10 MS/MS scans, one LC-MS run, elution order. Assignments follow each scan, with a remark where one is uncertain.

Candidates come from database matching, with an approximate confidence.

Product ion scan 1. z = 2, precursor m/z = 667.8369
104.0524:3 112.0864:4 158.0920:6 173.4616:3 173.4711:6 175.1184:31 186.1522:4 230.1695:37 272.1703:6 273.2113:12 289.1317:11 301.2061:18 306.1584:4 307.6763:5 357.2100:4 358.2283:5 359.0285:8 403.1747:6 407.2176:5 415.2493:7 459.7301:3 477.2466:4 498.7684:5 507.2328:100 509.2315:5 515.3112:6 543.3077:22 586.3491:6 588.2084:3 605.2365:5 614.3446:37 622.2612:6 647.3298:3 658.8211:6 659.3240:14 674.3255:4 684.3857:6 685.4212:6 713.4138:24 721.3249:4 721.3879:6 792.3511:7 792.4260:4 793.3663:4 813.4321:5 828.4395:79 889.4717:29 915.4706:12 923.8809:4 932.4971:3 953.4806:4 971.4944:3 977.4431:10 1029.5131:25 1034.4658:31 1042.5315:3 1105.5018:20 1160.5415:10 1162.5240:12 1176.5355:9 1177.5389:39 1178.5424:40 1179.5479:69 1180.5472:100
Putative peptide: [TMT6plex]-AGGQAVDSNMR - 99%
Chemical formula: C50[13C]4H92N17[15N]O19S | Error: -1.4 ppm | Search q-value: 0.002 | Protein's organism: Chaetomium thermophilum | Observed mass: 1333.659 Da | Peptide ends: one end was not made by the enzyme | Order not shown by the fragments: none
Matched peaks: y4 (507.2328); b7 (828.4395); b5 (614.3446); intact tag (230.1695); y10 (1034.4658); y1 (175.1184); b9 (1029.5131); b6 (713.4138); b4 (543.3077); b1 (301.2061); precursor-NH3²⁺ (659.3240); b8 (915.4706); a1 (273.2113); y2-NH3 (289.1317); y9 (977.4431); b3 (415.2493); a4 (515.3112); y5 (622.2612); a6 (685.4212); y1-NH3 (158.0920); y3-NH3 (403.1747); a5 (586.3491); y5-NH3 (605.2365); b2 (358.2283); y2 (306.1584); y6 (721.3249); imm R-NH3 (112.0864); imm M (104.0524)

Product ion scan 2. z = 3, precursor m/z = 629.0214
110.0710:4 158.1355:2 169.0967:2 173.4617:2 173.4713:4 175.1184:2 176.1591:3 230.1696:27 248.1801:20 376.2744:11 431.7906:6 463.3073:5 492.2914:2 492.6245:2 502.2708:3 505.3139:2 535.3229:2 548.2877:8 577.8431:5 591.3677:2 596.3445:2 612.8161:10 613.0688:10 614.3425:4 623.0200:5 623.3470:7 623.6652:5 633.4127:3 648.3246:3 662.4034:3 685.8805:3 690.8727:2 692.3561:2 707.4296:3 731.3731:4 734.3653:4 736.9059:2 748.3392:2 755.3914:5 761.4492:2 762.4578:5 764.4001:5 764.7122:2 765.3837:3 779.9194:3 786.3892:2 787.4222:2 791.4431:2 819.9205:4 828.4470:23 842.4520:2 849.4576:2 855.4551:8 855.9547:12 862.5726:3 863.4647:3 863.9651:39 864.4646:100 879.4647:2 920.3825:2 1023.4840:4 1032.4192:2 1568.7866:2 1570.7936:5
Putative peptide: [TMT6plex]-PSTSEYEK[TMT6plex]EK[TMT6plex] - 80%
Observed mass: 1884.042 Da
Matched peaks: intact tag (230.1696); y1 (376.2744); precursor-NH3³⁺ (623.3470); y3²⁺ (431.7906); b9²⁺ (755.3914); precursor-H2O³⁺ (623.0200); y5²⁺ (577.8431); b7 (1023.4840); b5 (731.3731); y9²⁺ (779.9194); y7²⁺ (685.8805); y3 (862.5726); y2 (505.3139); b8²⁺ (690.8727)

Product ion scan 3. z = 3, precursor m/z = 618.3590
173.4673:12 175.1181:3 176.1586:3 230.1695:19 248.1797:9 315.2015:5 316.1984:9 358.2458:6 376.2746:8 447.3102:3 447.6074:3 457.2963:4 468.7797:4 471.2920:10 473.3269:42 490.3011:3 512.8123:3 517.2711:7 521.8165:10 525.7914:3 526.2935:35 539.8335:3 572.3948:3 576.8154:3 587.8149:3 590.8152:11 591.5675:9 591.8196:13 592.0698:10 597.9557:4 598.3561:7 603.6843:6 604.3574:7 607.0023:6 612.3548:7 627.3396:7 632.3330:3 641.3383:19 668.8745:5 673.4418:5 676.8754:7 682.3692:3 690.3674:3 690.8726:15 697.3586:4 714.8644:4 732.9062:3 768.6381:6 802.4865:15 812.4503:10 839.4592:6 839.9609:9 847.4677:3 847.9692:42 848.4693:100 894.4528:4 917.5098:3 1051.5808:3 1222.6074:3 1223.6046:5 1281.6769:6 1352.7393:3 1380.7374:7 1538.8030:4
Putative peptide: [TMT6plex]-GYK[TMT6plex]EDETVPK[TMT6plex] - 99%
Chemical formula: C75[13C]12H140N15[15N]3O25 | Error: +0.1 ppm | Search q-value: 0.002 | Protein's organism: Chaetomium thermophilum | Observed mass: 1852.055 Da | Peptide ends: one end was not made by the enzyme | Order not shown by the fragments: G1-E4
Matched peaks: y2 (473.3269); b5²⁺ (526.2935); intact tag (230.1695); b7²⁺ (641.3383); b8²⁺ (690.8726); y5 (802.4865); b6²⁺ (590.8152); y1 (376.2746); precursor-H2O³⁺ (612.3548); b8 (1380.7374); b7 (1281.6769); y4 (673.4418); b4²⁺ (468.7797); b7-H2O²⁺ (632.3330); y3 (572.3948); a8 (1352.7393); y6 (917.5098); b5 (1051.5808)

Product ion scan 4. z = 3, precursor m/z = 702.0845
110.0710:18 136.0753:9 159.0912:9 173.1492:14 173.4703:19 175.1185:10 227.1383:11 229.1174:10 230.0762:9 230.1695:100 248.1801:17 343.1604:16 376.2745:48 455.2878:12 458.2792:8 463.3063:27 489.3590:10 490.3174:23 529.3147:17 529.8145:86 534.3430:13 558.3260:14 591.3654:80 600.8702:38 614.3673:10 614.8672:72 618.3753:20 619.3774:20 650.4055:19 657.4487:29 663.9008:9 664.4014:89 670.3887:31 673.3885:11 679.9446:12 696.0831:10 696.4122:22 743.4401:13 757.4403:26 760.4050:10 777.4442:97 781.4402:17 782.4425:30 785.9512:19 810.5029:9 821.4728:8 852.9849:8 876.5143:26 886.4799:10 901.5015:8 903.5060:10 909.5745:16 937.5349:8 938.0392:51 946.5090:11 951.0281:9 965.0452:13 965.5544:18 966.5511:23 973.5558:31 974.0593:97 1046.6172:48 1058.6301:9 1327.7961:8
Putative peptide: [TMT6plex]-GIEK[TMT6plex]D[Carbamidomethyl]GLVWGASK[TMT6plex] - 70%
Observed mass: 2103.232 Da
Matched peaks: intact tag (230.1695); y5 (777.4442); b8²⁺ (664.4014); b5²⁺ (529.8145); y4 (591.3654); b7²⁺ (614.8672); y1 (376.2745); y8 (1046.6172); y2 (463.3063); y6 (876.5143); b9²⁺ (757.4403); precursor-NH3³⁺ (696.4122); b10²⁺ (785.9512); b3 (529.3147); internal-D[Carbamidomethyl]GL (343.1604); b6²⁺ (558.3260); y3 (534.3430); precursor-H2O³⁺ (696.0831); imm W (159.0912); internal-D[Carbamidomethyl]G (230.0762); b5 (1058.6301); b11²⁺ (821.4728); b8 (1327.7961); y11²⁺ (852.9849)

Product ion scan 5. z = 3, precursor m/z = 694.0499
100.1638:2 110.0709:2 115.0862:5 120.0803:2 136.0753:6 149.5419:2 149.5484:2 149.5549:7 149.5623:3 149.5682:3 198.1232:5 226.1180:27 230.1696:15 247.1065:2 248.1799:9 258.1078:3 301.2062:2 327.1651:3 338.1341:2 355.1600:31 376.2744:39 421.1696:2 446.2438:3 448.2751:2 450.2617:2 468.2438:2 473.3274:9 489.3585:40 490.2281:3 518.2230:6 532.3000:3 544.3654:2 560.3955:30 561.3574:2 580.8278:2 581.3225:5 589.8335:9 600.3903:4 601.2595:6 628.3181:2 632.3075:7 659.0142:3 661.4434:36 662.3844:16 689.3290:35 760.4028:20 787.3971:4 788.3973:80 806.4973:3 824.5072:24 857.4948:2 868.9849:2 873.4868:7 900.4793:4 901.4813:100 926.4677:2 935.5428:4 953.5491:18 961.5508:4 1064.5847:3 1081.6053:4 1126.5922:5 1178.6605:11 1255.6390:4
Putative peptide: [TMT6plex]-SEGEGVLPQEYTALK[TMT6plex] selected as M+1 - 99%
Chemical formula: C87[13C]8H153N19[15N]2O30 | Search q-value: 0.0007 | Protein's organism: Chaetomium thermophilum | Observed mass: 2079.128 Da (M+1 peak) | Order not shown by the fragments: S1-E2, G3-E4
Matched peaks: b7 (901.4813); b6 (788.3973); y2 (489.3585); y1 (376.2744); y4 (661.4434); b5 (689.3290); internal-PQE (355.1600); y3 (560.3955); internal-PQ (226.1180); y5 (824.5072); a6 (760.4028); y6 (953.5491); intact tag (230.1696); y8 (1178.6605); y8²⁺ (589.8335); a7 (873.4868); b4 (632.3075); imm Y (136.0753); internal-PQEY (518.2230); internal-PQ-CO (198.1232); b9 (1126.5922); y8-NH3²⁺ (581.3225); y6-H2O (935.5428); b10 (1255.6390); y7 (1081.6053); b2 (446.2438); y7-NH3 (1064.5847); internal-QE (258.1078); y5-H2O (806.4973); y7-H2O²⁺ (532.3000); y8-H2O²⁺ (580.8278); internal-LPQE (468.2438); internal-QEY (421.1696)

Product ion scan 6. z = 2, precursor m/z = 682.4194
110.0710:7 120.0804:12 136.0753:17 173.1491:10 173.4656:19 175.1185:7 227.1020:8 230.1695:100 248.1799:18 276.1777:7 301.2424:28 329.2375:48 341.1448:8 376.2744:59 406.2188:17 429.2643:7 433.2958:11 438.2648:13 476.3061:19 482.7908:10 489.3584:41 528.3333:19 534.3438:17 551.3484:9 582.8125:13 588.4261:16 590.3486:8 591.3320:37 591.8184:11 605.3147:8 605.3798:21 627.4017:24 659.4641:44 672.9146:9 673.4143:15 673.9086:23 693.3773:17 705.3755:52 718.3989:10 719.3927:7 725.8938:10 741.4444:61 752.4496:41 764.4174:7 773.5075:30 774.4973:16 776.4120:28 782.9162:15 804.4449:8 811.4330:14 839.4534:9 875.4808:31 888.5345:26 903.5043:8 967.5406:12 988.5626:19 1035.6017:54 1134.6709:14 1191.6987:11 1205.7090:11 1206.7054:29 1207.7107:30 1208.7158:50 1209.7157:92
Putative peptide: [TMT6plex]-VFN[Deamidated]NAVLK[TMT6plex] - 50% or [TMT6plex]-VFNN[Deamidated]AVLK[TMT6plex] - 45%
Same sequence; the site is what is uncertain.
Protein's organism: Chaetomium thermophilum | Observed mass: 1362.824 Da
Matched peaks, assuming the first: intact tag (230.1695); y1 (376.2744); y7 (1035.6017); b4 (705.3755); b1 (329.2375); y4 (659.4641); y2 (489.3584); b3 (591.3320); b6 (875.4808); y5 (773.5075); a1 (301.2424); b5 (776.4120); y6 (888.5345); precursor-NH3²⁺ (673.9086); b2 (476.3061); b7 (988.5626); y3 (588.4261); precursor-H2O²⁺ (673.4143); imm F (120.0804)

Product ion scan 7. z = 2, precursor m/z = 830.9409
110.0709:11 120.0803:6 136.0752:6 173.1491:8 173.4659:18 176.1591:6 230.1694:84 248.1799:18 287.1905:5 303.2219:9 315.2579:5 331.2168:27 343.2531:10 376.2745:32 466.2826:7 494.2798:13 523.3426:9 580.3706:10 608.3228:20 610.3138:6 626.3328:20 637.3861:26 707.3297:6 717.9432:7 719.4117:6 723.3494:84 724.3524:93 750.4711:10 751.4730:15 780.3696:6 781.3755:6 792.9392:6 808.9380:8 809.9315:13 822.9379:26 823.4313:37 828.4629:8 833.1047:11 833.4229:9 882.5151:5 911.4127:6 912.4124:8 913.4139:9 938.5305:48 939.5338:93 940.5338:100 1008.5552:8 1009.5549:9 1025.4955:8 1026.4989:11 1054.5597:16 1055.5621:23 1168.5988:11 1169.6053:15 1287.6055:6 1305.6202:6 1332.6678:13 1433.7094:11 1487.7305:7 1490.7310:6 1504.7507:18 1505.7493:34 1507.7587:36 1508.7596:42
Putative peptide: [TMT6plex]-TYNN[Deamidated]GMLGGFK[TMT6plex] - 99%
Chemical formula: C69[13C]8H119N15[15N]2O21S | Error: -1.4 ppm | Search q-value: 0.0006 | Protein's organism: Chaetomium thermophilum | Observed mass: 1659.867 Da | Order not shown by the fragments: none
Matched peaks: b4 (723.3494); intact tag (230.1694); y7 (938.5305); y1 (376.2745); b1 (331.2168); y4 (637.3861); b3 (608.3228); b2 (494.2798); y5 (750.4711); a1 (303.2219); y2 (523.3426); a2 (466.2826); b6 (911.4127); b5 iso1 (781.3755); imm Y (136.0752); b5 (780.3696); imm F (120.0803)

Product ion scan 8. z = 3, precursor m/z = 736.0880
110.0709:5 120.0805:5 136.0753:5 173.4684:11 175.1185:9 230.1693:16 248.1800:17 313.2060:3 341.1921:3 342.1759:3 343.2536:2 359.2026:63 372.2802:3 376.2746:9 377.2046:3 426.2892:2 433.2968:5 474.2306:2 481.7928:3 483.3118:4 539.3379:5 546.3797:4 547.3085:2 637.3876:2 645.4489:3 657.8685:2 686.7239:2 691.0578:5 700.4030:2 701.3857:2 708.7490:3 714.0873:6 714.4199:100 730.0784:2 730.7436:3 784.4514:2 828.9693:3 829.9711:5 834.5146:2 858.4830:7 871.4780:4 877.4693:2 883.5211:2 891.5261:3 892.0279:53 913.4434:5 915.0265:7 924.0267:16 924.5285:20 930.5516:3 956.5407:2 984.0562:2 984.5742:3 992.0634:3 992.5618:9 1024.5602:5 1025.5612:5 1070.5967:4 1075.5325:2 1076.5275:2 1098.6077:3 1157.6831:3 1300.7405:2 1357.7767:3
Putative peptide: [TMT6plex]-M[Oxidation]LGPGFSINIVK[TMT6plex]DPSR selected as M+1 - 99%
Chemical formula: C93[13C]8H167N23[15N]2O27S | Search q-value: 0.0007 | Protein's organism: Chaetomium thermophilum | Observed mass: 2205.242 Da (M+1 peak) | Order not shown by the fragments: P4-G5, F6-I8, N9-I10, V11-K12, P14-S15
Matched peaks: precursor-CH4SO³⁺ (714.4199); y3 (359.2026); b13²⁺ iso1 (924.5285); b13²⁺ (924.0267); intact tag (230.1693); y1 (175.1185); y15²⁺ (915.0265); y14²⁺ (858.4830); imm F (120.0805); y13²⁺ (829.9711); b3-CH4SO (483.3118); b1 (377.2046); y3-H2O (341.1921); b9-CH4SO (1098.6077); y6 (930.5516); y8 (1157.6831); b8-CH4SO (984.5742); y3-NH3 (342.1759); precursor-NH3³⁺ (730.0784); b6-CH4SO (784.4514); b5 (701.3857); b5-CH4SO (637.3876); b2-CH4SO (426.2892); b3 (547.3085); y4 (474.2306)

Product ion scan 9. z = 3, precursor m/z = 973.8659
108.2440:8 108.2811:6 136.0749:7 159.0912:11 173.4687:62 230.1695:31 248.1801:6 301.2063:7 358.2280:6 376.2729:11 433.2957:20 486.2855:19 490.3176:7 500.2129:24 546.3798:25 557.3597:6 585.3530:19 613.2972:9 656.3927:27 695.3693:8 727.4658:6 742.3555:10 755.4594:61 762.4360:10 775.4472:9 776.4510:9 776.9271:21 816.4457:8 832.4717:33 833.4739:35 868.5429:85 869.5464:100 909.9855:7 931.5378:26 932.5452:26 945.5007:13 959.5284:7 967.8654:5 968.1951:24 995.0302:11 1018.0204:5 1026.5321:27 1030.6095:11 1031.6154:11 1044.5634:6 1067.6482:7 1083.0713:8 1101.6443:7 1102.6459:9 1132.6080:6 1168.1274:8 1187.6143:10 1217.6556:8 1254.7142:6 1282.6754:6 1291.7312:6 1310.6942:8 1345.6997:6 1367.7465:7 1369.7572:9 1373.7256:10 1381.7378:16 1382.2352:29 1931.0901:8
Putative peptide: no confident match
Observed mass: 2918.576 Da

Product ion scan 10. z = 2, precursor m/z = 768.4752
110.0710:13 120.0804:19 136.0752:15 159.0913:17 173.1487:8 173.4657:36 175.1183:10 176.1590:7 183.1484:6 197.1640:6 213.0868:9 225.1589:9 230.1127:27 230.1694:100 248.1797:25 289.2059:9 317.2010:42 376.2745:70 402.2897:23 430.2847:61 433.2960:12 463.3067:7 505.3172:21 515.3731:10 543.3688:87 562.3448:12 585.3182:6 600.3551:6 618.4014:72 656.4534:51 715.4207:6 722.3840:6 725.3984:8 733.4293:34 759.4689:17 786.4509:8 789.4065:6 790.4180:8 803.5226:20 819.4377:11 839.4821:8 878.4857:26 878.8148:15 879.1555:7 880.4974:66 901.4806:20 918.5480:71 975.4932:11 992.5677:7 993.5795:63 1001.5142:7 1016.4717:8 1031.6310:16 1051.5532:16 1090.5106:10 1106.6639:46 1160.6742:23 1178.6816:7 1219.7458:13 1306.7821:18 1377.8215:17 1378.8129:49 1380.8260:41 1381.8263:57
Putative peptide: [TMT6plex]-SIIIFDLEK[TMT6plex] - 99%
Chemical formula: C67[13C]8H124N12[15N]2O19 | Error: -1.2 ppm | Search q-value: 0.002 | Protein's organism: Chaetomium thermophilum | Observed mass: 1534.936 Da | Peptide ends: one end was not made by the enzyme | Order not shown by the fragments: none
Matched peaks: intact tag (230.1694); b3 (543.3688); y3 (618.4014); b6 (918.5480); y1 (376.2745); y5 (880.4974); y6 (993.5795); b2 (430.2847); b4 (656.4534); y7 (1106.6639); b1 (317.2010); y4 (733.4293); b8 (1160.6742); a2 (402.2897); y2 (505.3172); b5 (803.5226); imm F (120.0804); precursor-H2O²⁺ (759.4689); b7 (1031.6310); y8 (1219.7458); a3 (515.3731); a1 (289.2059); y4-H2O (715.4207)

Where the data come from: Sample species: Thermochaetoides thermophila. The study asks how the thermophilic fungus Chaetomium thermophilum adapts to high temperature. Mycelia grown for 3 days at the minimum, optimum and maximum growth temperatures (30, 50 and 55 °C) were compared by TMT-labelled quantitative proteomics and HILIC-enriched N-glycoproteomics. Sample conditions: strain: CGMCC 3.17990; material: mycelium; medium: CCM medium; time: 3 days growth; temperature: 30, 50 and 55 °C mixed in one TMT set; fraction: 11. For digestion, trypsin was used. MS instrument: Q Exactive Plus | fragmentation: HCD.